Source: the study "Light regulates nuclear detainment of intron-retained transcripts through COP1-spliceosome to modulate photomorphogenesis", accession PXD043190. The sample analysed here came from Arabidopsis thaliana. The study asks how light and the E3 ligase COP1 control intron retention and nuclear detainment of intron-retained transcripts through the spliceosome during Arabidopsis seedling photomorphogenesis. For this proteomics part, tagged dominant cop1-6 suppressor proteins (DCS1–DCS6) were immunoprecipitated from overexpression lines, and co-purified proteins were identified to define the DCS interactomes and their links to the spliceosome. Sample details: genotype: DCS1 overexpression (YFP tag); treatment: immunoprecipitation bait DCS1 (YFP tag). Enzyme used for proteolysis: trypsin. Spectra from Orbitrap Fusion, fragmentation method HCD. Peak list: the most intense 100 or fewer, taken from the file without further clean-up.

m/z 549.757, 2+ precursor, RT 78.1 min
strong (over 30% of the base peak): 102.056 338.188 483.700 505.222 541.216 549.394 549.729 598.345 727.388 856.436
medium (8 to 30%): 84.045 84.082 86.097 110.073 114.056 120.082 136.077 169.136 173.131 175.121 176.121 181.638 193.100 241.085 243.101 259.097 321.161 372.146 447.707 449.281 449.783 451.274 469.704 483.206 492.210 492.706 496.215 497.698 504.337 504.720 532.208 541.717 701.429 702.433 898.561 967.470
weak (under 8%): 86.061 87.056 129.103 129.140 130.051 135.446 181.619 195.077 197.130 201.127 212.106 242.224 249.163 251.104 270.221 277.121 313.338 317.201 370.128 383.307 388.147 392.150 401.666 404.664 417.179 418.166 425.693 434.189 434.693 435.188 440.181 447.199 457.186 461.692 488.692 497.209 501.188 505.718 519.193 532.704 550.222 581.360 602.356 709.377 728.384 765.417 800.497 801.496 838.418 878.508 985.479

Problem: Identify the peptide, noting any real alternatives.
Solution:
* [+42.0106]-AEEEFIYR | near certain, 99%

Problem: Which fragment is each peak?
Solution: 84.045 -> immonium E-H2O | 86.061 -> a1 | 86.097 -> immonium L/I | 102.056 -> immonium E | 114.056 -> b1 | 120.082 -> immonium F | 136.077 -> immonium Y | 175.121 -> y1 | 243.101 -> b2 | 321.161 -> y2-NH3 | 338.188 -> y2 | 372.146 -> b3 | 451.274 -> y3 | 501.188 -> b4 | 598.345 -> y4 | 709.377 -> y5-H2O | 727.388 -> y5 | 838.418 -> y6-H2O | 856.436 -> y6 | 967.470 -> y7-H2O | 985.479 -> y7

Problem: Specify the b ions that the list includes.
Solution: b1, b2, b3 and b4.